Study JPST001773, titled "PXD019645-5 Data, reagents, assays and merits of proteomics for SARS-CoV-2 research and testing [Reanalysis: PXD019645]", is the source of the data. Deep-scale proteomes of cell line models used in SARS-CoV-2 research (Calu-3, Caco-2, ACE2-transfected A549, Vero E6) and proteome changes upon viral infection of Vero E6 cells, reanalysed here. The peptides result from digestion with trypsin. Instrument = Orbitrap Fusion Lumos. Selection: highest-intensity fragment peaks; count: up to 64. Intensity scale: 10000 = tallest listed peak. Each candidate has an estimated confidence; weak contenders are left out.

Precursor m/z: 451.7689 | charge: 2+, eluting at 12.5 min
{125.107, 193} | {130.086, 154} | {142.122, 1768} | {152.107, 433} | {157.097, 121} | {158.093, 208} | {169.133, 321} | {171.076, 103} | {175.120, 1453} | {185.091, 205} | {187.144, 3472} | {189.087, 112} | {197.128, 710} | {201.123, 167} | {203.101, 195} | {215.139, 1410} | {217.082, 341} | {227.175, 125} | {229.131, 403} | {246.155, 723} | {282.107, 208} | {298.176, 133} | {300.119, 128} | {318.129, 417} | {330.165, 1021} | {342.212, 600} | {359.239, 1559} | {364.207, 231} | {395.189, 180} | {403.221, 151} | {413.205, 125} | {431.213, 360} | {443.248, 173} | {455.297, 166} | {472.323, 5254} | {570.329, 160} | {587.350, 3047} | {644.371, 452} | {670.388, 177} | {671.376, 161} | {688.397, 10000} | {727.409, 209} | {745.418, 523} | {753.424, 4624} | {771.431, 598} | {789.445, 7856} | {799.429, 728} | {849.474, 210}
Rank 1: LTDTIAIR
P(correct): 0.95
Modified residues: none
Precursor error: -0.0 ppm
Share of listed intensity explained: 70%
Backbone bonds with an ion: 6 of 7
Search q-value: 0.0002
Measured neutral mass: 901.523 Da
Stretches of unproven order: A6-I7
Marked peaks: 175.120 [y1 +R] | 359.239 [y3 +AI] | 472.323 [y4 +I] | 688.397 [y6 +DT] | 789.445 [y7 +T] | 215.139 [b2 +LT] | 330.165 [b3 +D] | 431.213 [b4 +T] | 158.093 [y1-17] | 342.212 [y3-17] | 455.297 [y4-17] | 670.388 [y6-18] | 671.376 [y6-17] | 771.431 [y7-18] | 197.128 [b2-18] | 413.205 [b4-18] | 187.144 [a2] | 403.221 [a4] | 189.087 [internal TD-28] | 217.082 [internal TD] | 300.119 [internal TDT-18] | 318.129 [internal TDT]